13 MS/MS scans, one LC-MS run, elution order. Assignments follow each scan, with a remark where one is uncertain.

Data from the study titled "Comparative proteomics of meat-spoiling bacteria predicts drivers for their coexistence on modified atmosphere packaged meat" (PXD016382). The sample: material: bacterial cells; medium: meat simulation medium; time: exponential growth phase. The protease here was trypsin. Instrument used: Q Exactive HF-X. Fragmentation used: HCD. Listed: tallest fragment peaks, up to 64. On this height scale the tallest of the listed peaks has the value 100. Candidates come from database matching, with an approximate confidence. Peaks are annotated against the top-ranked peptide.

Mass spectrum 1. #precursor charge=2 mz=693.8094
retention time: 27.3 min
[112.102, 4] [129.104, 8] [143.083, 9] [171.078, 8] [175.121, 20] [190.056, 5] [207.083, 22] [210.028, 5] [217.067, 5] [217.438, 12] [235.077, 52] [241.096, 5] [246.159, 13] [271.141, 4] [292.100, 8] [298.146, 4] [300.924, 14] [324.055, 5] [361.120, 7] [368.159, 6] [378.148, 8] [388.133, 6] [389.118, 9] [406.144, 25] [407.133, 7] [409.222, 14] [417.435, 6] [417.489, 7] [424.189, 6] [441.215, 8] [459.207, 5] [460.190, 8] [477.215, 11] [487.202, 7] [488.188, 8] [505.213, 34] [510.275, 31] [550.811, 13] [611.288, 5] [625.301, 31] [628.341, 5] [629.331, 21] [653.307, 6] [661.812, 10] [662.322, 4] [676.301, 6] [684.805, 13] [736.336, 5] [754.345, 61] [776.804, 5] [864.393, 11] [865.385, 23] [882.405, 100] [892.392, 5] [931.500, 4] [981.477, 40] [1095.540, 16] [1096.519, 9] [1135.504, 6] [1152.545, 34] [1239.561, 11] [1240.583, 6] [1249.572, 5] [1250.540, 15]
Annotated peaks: 175.121 [y1], 246.159 [y2], 409.222 [y3], 510.275 [y4], 625.301 [y5], 754.345 [y6], 882.405 [y7], 981.477 [y8], 1152.545 [y10], 235.077 [b2], 292.100 [b3], 406.144 [b4], 505.213 [b5], 736.336 [y6-H2O], 864.393 [y7-H2O], 865.385 [y7-NH3], 1135.504 [y10-NH3], 611.288 [y11-H2O++], 171.078 [b2-CH4SO], 217.067 [b2-H2O], 388.133 [b4-H2O], 389.118 [b4-NH3], 441.215 [b5-CH4SO], 487.202 [b5-H2O], 488.188 [b5-NH3], 207.083 [a2], 378.148 [a4], 477.215 [a5], 661.812 [prec-CH4SO++], 684.805 [prec-H2O++], 271.141 [int GNV]
Proposed peptide: M(+15.99)SGNVQEDTYAR
ID confidence: near certain
Modifications: oxidation on M1 | Chemical formula: C55H87N17O23S | Precursor error: +11.6 ppm | Matched intensity: 71% | Measured neutral mass: 1385.604 Da

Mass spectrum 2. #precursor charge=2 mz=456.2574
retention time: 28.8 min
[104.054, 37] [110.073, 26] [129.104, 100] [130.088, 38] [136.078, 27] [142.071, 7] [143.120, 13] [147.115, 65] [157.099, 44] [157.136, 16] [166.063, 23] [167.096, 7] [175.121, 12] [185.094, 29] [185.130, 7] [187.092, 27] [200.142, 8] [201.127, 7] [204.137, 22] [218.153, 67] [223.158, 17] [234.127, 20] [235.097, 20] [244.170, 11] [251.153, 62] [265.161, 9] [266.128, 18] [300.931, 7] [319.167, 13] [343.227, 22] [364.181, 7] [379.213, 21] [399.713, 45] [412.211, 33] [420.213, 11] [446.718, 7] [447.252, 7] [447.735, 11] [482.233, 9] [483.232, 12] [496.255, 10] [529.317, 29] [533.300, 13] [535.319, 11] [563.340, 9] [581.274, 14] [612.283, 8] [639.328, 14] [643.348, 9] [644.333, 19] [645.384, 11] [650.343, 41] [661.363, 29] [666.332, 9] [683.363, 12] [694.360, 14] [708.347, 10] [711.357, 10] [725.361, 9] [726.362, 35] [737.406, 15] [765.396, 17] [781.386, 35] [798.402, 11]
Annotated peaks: 147.115 [y1], 218.153 [y2], 694.360 [b6], 765.396 [b7], 129.104 [y1-H2O], 130.088 [y1-NH3], 201.127 [y2-NH3], 447.252 [prec-H2O++], 447.735 [prec-NH3++]
Proposed peptide: KGVFDFAK
ID confidence: long shot
Measured neutral mass: 910.500 Da

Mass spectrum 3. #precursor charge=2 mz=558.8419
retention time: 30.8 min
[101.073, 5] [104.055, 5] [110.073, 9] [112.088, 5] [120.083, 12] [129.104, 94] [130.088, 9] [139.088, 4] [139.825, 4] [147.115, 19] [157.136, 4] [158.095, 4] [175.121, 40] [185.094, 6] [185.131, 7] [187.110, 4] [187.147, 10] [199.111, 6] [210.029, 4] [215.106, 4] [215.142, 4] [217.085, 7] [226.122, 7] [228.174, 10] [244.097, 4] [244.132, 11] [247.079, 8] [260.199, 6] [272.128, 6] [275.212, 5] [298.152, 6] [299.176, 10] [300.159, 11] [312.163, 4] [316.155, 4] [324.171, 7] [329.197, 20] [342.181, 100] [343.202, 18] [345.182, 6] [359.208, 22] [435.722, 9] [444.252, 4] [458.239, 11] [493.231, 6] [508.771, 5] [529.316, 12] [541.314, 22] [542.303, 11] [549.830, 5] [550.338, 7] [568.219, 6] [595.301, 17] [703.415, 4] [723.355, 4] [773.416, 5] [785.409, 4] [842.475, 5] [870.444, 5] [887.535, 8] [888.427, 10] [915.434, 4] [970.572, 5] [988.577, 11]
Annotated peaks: 147.115 [y1], 275.212 [y2], 703.415 [y6], 887.535 [y8], 988.577 [y9], 842.475 [b8], 970.572 [b9], 129.104 [y1-H2O], 130.088 [y1-NH3], 343.202 [y6-H2O++]
Proposed peptide: KTALDEALKK
ID confidence: very likely
Modifications: none | Chemical formula: C49H89N13O16 | Precursor error: +12.7 ppm | Matched intensity: 25% | Measured neutral mass: 1115.669 Da

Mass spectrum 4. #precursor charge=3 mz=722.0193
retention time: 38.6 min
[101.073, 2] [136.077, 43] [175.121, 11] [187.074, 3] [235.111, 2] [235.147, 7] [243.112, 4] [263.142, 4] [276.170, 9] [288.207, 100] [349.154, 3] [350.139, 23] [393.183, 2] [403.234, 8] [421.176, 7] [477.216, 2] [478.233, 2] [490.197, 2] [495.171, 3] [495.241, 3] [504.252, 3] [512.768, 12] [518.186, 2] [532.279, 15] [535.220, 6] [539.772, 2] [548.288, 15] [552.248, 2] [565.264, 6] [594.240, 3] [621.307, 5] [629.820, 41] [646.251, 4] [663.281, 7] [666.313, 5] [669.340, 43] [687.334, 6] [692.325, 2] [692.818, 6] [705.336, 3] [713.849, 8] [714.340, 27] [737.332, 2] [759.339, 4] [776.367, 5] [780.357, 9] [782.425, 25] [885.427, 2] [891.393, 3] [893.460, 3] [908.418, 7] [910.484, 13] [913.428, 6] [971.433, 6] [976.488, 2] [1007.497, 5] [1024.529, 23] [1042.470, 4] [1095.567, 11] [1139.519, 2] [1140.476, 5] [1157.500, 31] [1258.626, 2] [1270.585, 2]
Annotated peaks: 175.121 [y1], 276.170 [y2], 478.233 [y4], 565.264 [y5], 666.313 [y6], 780.357 [y7], 908.418 [y8], 1007.497 [y9], 263.142 [b2], 891.393 [y8-NH3], 495.241 [y9-H2O++], 692.325 [y13-H2O++], 504.252 [b5-H2O], 976.488 [b10-H2O], 235.147 [a2], 101.073 [imm. Q], 136.077 [imm. Y]
Proposed peptide: VYTGTLQSGSYVQNTSSDTR
ID confidence: very likely
Modifications: none | Chemical formula: C90H142N26O36 | Precursor error: +13.0 ppm | Matched intensity: 19% | Measured neutral mass: 2163.036 Da
Probably mixed in: ADYANQLHEDLR [z=2] - 187.074 [b2], 288.207 [y2], 350.139 [b3], 403.234 [y3], 421.176 [b4], 532.279 [y4], 535.220 [b5], 663.281 [b6], 669.340 [y5], 776.367 [b7], 782.425 [y6], 910.484 [y7], 913.428 [b8], 1024.529 [y8], 1042.470 [b9], 1095.567 [y9], 1157.500 [b10], 1258.626 [y10], 1270.585 [b11]

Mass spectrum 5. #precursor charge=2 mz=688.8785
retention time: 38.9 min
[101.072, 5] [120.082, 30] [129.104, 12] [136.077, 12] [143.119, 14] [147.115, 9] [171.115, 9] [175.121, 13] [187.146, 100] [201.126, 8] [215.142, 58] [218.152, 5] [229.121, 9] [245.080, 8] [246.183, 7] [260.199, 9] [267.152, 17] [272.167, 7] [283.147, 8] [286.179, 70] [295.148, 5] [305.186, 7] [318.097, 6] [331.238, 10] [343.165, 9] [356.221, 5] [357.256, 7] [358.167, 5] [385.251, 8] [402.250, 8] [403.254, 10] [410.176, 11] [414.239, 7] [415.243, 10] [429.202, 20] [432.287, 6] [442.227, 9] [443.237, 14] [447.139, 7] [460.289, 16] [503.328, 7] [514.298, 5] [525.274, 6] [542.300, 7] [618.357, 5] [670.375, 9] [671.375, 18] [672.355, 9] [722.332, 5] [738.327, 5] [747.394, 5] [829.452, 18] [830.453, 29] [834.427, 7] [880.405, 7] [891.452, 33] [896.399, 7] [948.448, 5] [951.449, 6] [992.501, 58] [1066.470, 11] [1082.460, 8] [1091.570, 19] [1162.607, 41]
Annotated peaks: 147.115 [y1], 218.152 [y2], 331.238 [y3], 432.287 [y4], 503.328 [y5], 618.357 [y6], 747.394 [y7], 834.427 [y8], 891.452 [y9], 992.501 [y10], 1091.570 [y11], 1162.607 [y12], 215.142 [b2], 286.179 [b3], 385.251 [b4], 129.104 [y1-H2O], 201.126 [y2-NH3], 187.146 [a2], 357.256 [a4], 143.119 [int AV-CO], 171.115 [int AV], 245.080 [int ED]
Proposed peptide: TIAVTGSEDATLAK
ID confidence: near certain
Modifications: none | Chemical formula: C58H101N15O23 | Precursor error: +16.7 ppm | Matched intensity: 54% | From protein: KpsF/GutQ family sugar-phosphate isomerase (KII88_06150, A0AB35G057) | Measured neutral mass: 1375.742 Da
Probably mixed in: FFDAGTSGGM(+15.99)SGAR [z=2] - 175.121 [y1], 295.148 [b2], 410.176 [b3], 738.327 [y8], 896.399 [y10], 1082.460 [y12]

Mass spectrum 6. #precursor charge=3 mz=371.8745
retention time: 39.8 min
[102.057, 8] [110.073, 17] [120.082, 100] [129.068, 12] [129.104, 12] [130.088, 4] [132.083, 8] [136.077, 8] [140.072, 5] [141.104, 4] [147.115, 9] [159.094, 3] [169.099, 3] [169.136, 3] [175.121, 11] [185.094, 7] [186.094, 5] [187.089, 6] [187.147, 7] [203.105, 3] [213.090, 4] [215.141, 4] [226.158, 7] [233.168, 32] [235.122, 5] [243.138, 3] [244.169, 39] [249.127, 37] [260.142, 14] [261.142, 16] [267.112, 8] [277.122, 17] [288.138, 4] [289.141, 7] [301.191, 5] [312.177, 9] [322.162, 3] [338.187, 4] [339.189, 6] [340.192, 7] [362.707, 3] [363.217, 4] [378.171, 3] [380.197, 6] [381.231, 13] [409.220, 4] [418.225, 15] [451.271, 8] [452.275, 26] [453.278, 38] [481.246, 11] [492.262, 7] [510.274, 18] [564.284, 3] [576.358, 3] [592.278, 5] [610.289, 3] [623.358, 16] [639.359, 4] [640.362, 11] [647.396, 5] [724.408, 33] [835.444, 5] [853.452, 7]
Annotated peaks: 147.115 [y1], 244.169 [y2], 381.231 [y3], 510.274 [y4], 623.358 [y5], 724.408 [y6], 362.707 [y6++], 853.452 [y7], 129.104 [y1-H2O], 130.088 [y1-NH3], 226.158 [y2-H2O], 363.217 [y3-H2O], 492.262 [y4-H2O], 835.444 [y7-H2O], 418.225 [y7-H2O++], 233.168 [a2], 187.147 [int TL-CO], 215.141 [int TL], 235.122 [int HP], 243.138 [int LE], 249.127 [int FE-CO], 267.112 [int EH], 277.122 [int FE], 378.171 [int FET], 380.197 [int LEH], 481.246 [int TLEH], 102.057 [imm. E], 110.073 [imm. H], 120.082 [imm. F]
Proposed peptide: LFETLEHPK
ID confidence: near certain
Modifications: none | Chemical formula: C52H80N12O15 | Precursor error: +13.5 ppm | Matched intensity: 63% | Measured neutral mass: 1112.602 Da

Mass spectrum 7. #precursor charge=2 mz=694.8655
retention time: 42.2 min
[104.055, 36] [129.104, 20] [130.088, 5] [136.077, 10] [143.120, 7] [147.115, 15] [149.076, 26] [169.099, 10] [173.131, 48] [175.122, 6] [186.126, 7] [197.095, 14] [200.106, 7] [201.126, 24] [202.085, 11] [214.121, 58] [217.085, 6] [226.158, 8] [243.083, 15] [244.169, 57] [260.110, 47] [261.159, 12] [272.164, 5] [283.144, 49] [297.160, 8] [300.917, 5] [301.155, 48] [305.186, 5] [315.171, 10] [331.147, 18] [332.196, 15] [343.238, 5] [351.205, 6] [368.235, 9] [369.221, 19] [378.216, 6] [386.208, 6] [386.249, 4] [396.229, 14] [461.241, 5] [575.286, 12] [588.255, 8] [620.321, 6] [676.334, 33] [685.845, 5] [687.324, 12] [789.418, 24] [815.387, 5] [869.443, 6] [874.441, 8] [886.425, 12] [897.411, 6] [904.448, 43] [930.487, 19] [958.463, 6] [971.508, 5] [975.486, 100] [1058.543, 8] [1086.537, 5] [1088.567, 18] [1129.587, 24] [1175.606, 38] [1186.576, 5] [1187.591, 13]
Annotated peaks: 147.115 [y1], 261.159 [y2], 332.196 [y3], 461.241 [y4], 575.286 [y5], 676.334 [y6], 789.418 [y7], 904.448 [y8], 975.486 [y9], 1088.567 [y10], 1175.606 [y11], 214.121 [b2], 301.155 [b3], 129.104 [y1-H2O], 130.088 [y1-NH3], 315.171 [y3-NH3], 386.208 [y7-H2O++], 958.463 [y9-NH3], 197.095 [b2-NH3], 283.144 [b3-H2O], 396.229 [b4-H2O], 186.126 [a2], 173.131 [int SI-CO], 201.126 [int SI], 202.085 [int NS], 272.164 [int SIA]
Proposed peptide: VNSIADLTNEANK
ID confidence: near certain
Modifications: none | Chemical formula: C57H97N17O23 | Precursor error: +15.9 ppm | Matched intensity: 58% | Measured neutral mass: 1387.716 Da

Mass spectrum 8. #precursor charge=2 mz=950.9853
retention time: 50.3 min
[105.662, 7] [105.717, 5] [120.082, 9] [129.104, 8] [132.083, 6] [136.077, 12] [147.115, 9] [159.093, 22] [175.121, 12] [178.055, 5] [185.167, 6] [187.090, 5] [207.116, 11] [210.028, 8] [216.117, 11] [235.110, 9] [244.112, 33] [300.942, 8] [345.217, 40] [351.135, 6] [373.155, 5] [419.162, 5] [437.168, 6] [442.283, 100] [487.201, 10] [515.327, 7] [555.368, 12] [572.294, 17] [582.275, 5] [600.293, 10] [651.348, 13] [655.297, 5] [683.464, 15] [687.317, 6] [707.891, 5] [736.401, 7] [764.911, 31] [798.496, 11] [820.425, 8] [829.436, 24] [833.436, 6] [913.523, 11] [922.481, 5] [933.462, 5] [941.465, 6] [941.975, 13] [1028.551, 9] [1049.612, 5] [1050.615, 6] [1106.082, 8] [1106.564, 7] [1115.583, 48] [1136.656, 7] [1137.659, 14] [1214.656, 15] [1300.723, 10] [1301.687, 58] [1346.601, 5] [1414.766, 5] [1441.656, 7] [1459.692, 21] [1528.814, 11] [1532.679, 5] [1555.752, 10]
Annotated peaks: 175.121 [y1], 442.283 [y4], 555.368 [y5], 683.464 [y6], 798.496 [y7], 913.523 [y8], 1028.551 [y9], 1115.583 [y10], 1214.656 [y11], 1301.687 [y12], 651.348 [y12++], 1414.766 [y13], 707.891 [y13++], 736.401 [y14++], 1528.814 [y15], 764.911 [y15++], 829.436 [y16++], 922.481 [y17++], 244.112 [b2], 373.155 [b3], 487.201 [b5], 687.317 [b7], 1346.601 [b13], 1459.692 [b14], 820.425 [y16-H2O++], 582.275 [b6-H2O], 216.117 [a2], 941.975 [prec-H2O++], 159.093 [imm. W]
Proposed peptide: GWEGGISVSDDDKIPGLR
ID confidence: near certain
Modifications: none | Chemical formula: C82H129N23O29 | Precursor error: +12.3 ppm | Matched intensity: 64% | Measured neutral mass: 1899.956 Da
Probably mixed in: SFSDYYSGVQHIGIPTK [z=2] - 147.115 [y1], 235.110 [b2], 345.217 [y3], 515.327 [y5], 1136.656 [y11], 1441.656 [b13]

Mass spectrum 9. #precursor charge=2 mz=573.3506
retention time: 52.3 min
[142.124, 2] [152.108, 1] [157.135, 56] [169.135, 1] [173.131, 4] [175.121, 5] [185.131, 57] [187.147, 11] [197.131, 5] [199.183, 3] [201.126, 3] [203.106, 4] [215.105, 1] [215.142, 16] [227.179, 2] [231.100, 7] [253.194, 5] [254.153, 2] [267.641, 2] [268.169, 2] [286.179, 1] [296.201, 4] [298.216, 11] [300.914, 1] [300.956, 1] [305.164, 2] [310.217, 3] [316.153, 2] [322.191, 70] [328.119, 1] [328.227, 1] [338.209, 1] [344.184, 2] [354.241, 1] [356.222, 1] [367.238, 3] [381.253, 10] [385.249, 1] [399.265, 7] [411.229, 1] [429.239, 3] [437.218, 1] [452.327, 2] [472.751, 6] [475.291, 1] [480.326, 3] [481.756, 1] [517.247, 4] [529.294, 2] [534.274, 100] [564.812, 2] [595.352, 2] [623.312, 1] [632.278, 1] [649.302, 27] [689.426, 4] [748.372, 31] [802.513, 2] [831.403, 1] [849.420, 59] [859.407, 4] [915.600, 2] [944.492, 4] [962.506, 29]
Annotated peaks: 475.291 [y4], 689.426 [y6], 802.513 [y7], 915.600 [y8], 231.100 [b2], 344.184 [b3], 286.179 [y5-NH3++], 203.106 [a2]
Proposed peptide: TELLTITNLK
ID confidence: very likely
Modifications: none | Chemical formula: C51H92N12O17 | Precursor error: +14.2 ppm | Matched intensity: 4% | From protein: Amino acid ABC transporter ATP-binding protein (KII88_04520, A0AB35FYN9) | Measured neutral mass: 1144.687 Da
Probably mixed in: ALLTVDPDFR [z=2] - 175.121 [y1], 185.131 [b2], 298.216 [b3], 322.191 [y2], 399.265 [b4], 437.218 [y3], 534.274 [y4], 649.302 [y5], 748.372 [y6], 849.420 [y7], 962.506 [y8]

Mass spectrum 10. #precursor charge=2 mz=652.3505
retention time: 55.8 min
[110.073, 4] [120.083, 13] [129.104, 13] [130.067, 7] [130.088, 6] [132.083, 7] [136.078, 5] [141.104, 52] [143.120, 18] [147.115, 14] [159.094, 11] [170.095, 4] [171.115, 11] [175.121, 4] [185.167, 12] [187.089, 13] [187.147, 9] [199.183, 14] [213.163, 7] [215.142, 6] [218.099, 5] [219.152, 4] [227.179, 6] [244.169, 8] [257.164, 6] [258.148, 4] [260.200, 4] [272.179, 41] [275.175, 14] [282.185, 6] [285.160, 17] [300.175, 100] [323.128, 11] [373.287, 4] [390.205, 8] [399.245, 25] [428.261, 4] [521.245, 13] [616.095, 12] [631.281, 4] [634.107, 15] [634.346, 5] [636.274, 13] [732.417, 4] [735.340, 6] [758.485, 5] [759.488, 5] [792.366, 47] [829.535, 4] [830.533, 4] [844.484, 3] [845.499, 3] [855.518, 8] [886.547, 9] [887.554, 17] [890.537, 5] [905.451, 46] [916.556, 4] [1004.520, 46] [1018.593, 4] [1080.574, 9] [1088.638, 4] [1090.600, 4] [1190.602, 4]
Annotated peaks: 147.115 [y1], 275.175 [y2], 390.205 [y3], 521.245 [y4], 636.274 [y5], 735.340 [y6], 792.366 [y7], 905.451 [y8], 1004.520 [y9], 1190.602 [y10], 300.175 [b2], 399.245 [b3], 129.104 [y1-H2O], 130.088 [y1-NH3], 257.164 [y2-H2O], 258.148 [y2-NH3], 272.179 [a2], 185.167 [int VI-CO], 213.163 [int VI], 159.094 [imm. W]
Proposed peptide: IWVIGVDMDQK
ID confidence: near certain
Modifications: none | Chemical formula: C59H94N14O17S | Precursor error: +17.0 ppm | Matched intensity: 55% | Measured neutral mass: 1302.686 Da
Probably mixed in: GINMGAANSILIK [z=2] - 171.115 [b2], 260.200 [y2], 285.160 [b3], 373.287 [y3], 758.485 [y7], 886.547 [y9]

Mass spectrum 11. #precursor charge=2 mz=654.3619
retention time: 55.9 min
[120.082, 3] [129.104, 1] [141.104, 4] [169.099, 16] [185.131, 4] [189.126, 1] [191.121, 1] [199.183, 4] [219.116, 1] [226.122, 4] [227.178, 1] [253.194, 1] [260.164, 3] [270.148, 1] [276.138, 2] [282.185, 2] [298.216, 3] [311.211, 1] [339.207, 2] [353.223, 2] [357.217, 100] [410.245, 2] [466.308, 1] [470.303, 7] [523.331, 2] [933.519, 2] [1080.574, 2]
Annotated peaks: 933.519 [y9], 219.116 [b2], 276.138 [b3], 191.121 [a2], 120.082 [imm. F]
Proposed peptide: FAGVGDMIVATVK
ID confidence: very likely
Modifications: none | Chemical formula: C59H98N14O17S | Precursor error: +10.5 ppm | Matched intensity: 5% | From protein: Large ribosomal subunit protein uL14 (rplN, A0AB35G093) | Measured neutral mass: 1306.709 Da

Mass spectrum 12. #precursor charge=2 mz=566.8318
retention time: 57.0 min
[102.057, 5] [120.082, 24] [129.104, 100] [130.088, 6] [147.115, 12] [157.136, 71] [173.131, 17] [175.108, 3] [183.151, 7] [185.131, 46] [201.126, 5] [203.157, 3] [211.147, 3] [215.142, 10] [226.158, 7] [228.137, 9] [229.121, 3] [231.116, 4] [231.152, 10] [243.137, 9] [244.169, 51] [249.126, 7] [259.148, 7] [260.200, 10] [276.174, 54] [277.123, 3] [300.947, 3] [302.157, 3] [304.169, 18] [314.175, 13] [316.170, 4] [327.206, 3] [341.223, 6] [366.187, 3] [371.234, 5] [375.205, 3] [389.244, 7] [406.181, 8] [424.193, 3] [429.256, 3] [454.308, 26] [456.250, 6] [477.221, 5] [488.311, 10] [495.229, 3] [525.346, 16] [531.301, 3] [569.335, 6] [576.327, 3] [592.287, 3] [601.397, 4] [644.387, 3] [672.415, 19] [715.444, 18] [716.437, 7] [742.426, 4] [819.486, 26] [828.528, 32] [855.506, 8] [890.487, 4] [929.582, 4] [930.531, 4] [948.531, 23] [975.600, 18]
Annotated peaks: 147.115 [y1], 244.169 [y2], 454.308 [y4], 525.346 [y5], 672.415 [y6], 819.486 [y7], 948.531 [y8], 185.131 [b2], 314.175 [b3], 129.104 [y1-H2O], 130.088 [y1-NH3], 226.158 [y2-H2O], 157.136 [a2], 183.151 [int PI-CO], 211.147 [int PI], 215.142 [int LE-CO], 243.137 [int LE], 249.126 [int EF-CO], 277.123 [int EF], 316.170 [int FAP], 366.187 [int FFA], 406.181 [int EFF-H2O], 424.193 [int EFF], 429.256 [int FAPI], 495.229 [int EFFA], 102.057 [imm. E], 120.082 [imm. F]
Proposed peptide: ALEFFAPIPK
ID confidence: near certain
Modifications: none | Chemical formula: C57H85N11O13 | Precursor error: +14.3 ppm | Matched intensity: 62% | Measured neutral mass: 1131.649 Da

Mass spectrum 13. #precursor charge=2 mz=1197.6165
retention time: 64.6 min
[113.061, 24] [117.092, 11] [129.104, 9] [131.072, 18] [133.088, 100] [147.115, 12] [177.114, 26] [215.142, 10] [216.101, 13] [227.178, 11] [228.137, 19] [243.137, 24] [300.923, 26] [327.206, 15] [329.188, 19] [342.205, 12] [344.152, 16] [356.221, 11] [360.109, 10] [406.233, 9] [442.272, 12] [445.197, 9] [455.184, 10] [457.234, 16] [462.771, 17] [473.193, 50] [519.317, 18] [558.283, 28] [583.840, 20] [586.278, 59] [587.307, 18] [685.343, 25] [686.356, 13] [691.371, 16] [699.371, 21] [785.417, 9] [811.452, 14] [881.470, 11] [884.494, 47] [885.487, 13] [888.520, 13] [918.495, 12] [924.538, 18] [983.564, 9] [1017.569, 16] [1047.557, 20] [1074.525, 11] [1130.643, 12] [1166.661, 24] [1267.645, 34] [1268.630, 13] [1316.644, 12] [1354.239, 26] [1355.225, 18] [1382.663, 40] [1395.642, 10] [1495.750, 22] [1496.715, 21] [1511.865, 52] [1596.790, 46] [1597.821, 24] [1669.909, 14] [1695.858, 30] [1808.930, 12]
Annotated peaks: 147.115 [y1], 691.371 [y6], 918.495 [y8], 1047.557 [y9], 1267.645 [y11], 1382.663 [y12], 1495.750 [y13], 1596.790 [y14], 1695.858 [y15], 1808.930 [y16], 243.137 [b2], 473.193 [b4], 586.278 [b5], 699.371 [b6], 129.104 [y1-H2O], 455.184 [b4-H2O], 881.470 [b8-H2O], 215.142 [a2], 445.197 [a4], 558.283 [a5], 329.188 [int NLT], 342.205 [int DII], 344.152 [int DDI], 360.109 [int EDD], 457.234 [int DDII]
Proposed peptide: IEDDIIVTLDGYENLTNDLTK
ID confidence: near certain
Modifications: none | Chemical formula: C104H168N24O40 | Precursor error: +14.0 ppm | Matched intensity: 41% | Measured neutral mass: 2393.218 Da